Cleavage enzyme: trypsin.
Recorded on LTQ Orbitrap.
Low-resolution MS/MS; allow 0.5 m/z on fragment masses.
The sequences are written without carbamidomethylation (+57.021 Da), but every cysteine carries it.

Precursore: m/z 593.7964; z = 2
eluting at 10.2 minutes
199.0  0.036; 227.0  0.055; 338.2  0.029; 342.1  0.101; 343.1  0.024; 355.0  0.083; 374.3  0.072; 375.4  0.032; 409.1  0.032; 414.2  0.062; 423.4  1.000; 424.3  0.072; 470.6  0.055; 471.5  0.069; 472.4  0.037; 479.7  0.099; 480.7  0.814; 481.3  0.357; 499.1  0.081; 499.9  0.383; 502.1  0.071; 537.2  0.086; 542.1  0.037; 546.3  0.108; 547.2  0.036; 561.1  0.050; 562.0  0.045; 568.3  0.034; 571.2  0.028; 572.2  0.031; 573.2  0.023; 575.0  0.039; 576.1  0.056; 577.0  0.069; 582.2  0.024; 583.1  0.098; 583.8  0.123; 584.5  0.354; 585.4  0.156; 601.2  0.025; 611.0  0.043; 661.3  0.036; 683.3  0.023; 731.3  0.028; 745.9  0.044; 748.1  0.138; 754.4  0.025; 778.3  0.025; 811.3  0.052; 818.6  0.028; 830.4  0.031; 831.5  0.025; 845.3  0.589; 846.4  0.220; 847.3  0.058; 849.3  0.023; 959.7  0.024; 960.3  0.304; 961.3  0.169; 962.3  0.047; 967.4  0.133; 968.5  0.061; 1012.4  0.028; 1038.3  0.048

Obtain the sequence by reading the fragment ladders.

The precursor sits at m/z 593.7964 with charge 2+, so the neutral mass is 1185.578 Da.

Reading from the C-terminal end, the y series starts at water plus a proton (19.018):
y2 338.2: +319.2 = a gap that may be R + Y (this step gives no order)
y3 409.1: +70.9 = A
y4 546.3: +137.2 = H
y5 661.3: +115.0 = D
y6 748.1: +86.8 = S
y7 845.3: +97.2 = P
y8 960.3: +115.0 = D
What remains between the final y ion and the whole peptide (MH+)? 226.3 = a gap that may be E + P, or L/I + L/I (this step gives no order)

b series read N-terminus first; origin at a proton (1.007):
b2 227.0: +226.0 = a gap that may be E + P, or L/I + L/I (this step gives no order)
b3 342.1: +115.1 = D
b ion 778.3: +436.2 = a gap (residues unknown)
b ion 849.3: +71.0 = A
b ion 1012.4: +163.1 = Y
Step from the last b ion to MH+ less water: 156.2 = R

Sequence with mass gaps: <gap 226.0>DPSDHAYR.

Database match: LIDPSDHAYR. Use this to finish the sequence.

The gap of 226.0 is LI, calculated 226.168.
Calculated mass 1185.578 Da; observed 1185.578 Da.

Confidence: 0.99
Identified fragments: 199.0 (a2) | 227.0 (b2) | 338.2 (y2) | 342.1 (b3) | 409.1 (y3) | 423.4 (y7^2) | 480.7 (y8^2) | 537.2 (y9^2) | 546.3 (y4) | 547.2 (y4+i) | 584.5 (precursor-H2O^2) | 661.3 (y5) | 731.3 (y6-NH3) | 748.1 (y6) | 778.3 (b7) | 845.3 (y7) | 846.4 (y7+i) | 849.3 (b8) | 960.3 (y8) | 961.3 (y8+i) | 1012.4 (b9)